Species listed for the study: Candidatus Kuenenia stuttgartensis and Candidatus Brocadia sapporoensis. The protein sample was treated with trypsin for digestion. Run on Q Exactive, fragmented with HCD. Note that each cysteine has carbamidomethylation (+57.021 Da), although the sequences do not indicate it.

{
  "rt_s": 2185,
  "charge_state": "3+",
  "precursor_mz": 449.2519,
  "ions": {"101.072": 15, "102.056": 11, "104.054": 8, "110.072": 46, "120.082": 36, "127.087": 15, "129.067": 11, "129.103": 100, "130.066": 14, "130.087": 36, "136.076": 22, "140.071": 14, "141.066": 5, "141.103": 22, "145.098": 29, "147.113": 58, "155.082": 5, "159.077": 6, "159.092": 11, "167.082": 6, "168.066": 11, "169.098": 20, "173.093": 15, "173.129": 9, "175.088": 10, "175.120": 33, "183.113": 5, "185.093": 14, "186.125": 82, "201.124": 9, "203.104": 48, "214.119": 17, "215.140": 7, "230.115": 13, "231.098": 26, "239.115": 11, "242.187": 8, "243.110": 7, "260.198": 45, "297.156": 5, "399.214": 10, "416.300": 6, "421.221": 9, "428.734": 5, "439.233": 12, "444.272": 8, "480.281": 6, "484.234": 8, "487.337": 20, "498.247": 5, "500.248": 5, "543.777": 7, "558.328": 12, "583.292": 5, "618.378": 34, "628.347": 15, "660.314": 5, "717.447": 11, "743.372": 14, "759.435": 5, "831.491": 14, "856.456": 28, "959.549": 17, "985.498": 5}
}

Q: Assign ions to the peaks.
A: 102.056 -> immonium E; 129.103 -> y1-18; 130.087 -> y1-17; 147.113 -> y1; 203.104 -> a2; 231.098 -> b2; 242.187 -> y2-18; 260.198 -> y2; 444.272 -> y7^2; 500.248 -> int VRED; 543.777 -> b9^2; 558.328 -> y9^2; 759.435 -> y6

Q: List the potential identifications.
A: TELDKVREDIK
Confidence: very high
Another precursor seems to contribute: NVTAGANVMALKR (3+), giving 175.120 -> y1; 214.119 -> b2; 416.300 -> y3; 487.337 -> y4; 618.378 -> y5; 717.447 -> y6; 831.491 -> y7; 959.549 -> y9